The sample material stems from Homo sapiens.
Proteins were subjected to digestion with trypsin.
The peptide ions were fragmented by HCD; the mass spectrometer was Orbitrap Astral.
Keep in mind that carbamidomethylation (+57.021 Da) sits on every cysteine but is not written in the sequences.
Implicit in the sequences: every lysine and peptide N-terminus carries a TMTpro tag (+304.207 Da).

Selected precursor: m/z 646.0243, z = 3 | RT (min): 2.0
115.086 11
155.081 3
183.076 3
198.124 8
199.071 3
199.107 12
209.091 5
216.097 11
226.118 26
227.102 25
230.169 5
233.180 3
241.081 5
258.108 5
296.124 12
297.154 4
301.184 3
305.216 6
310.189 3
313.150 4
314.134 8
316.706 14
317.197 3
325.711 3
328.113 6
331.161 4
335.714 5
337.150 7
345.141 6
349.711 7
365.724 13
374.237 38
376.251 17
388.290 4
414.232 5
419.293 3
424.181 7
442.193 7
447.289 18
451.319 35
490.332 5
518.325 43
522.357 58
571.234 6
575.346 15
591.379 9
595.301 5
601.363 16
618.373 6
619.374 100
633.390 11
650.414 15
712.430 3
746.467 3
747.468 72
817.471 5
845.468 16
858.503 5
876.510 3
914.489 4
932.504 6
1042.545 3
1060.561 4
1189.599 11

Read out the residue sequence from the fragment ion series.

Since the precursor at m/z 646.0243 has charge 3+, its neutral mass is 1935.051 Da.

y series, read from the C-terminus, beginning at water plus a proton (19.018):
y1 451.319: +432.301 = K(+304.21)
y2 522.357: +71.038 = A
y3 650.414: +128.057 = Q
y4 747.468: +97.054 = P
y5 876.510: +129.042 = E
The last y ion falls 1059.55 short of MH+, which corresponds to a gap of unknown composition

The b ions, taken from the N-terminus, build up from a proton (1.007):
b1 376.251: +375.244 = A with the terminal +304.21
b2 447.289: +71.038 = A
b3 518.325: +71.036 = A
b4 619.374: +101.049 = T
b6 845.468: +226.094 = a gap consistent with E + P
b7 932.504: +87.036 = S
b8 1060.561: +128.057 = Q
b9 1189.599: +129.038 = E

That gives AAAT[gap 226.094]SQEPQAK; these steps do not settle the rest.

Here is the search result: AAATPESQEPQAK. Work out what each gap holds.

226.094 = PE (calculated 226.095)
The whole peptide comes to 1935.056 Da, against 1935.051 measured.

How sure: 99%
Marked peaks:
m/z 198.124: int(PQ-CO)
m/z 199.107: int(TP)
m/z 209.091: int(PE-H2O)
m/z 216.097: int(SQ)
m/z 226.118: int(PQ)
m/z 227.102: int(PE)
m/z 258.108: int(QE)
m/z 296.124: int(PES-H2O)
m/z 297.154: int(PQA)
m/z 305.216: tag ion
m/z 314.134: int(PES)
m/z 317.197: y3-NH3^2
m/z 325.711: y3^2
m/z 345.141: int(ESQ)
m/z 365.724: y4-NH3^2
m/z 374.237: y4^2
m/z 376.251: b1
m/z 419.293: a2
m/z 442.193: int(PESQ)
m/z 447.289: b2
m/z 451.319: y1
m/z 490.332: a3
m/z 518.325: b3
m/z 522.357: y2
m/z 571.234: int(PESQE)
m/z 591.379: a4
m/z 601.363: b4-H2O
m/z 619.374: b4
m/z 633.390: y3-NH3
m/z 650.414: y3
m/z 747.468: y4
m/z 817.471: a6
m/z 845.468: b6
m/z 858.503: y5-H2O
m/z 876.510: y5
m/z 914.489: b7-H2O
m/z 932.504: b7
m/z 1042.545: b8-H2O
m/z 1060.561: b8
m/z 1189.599: b9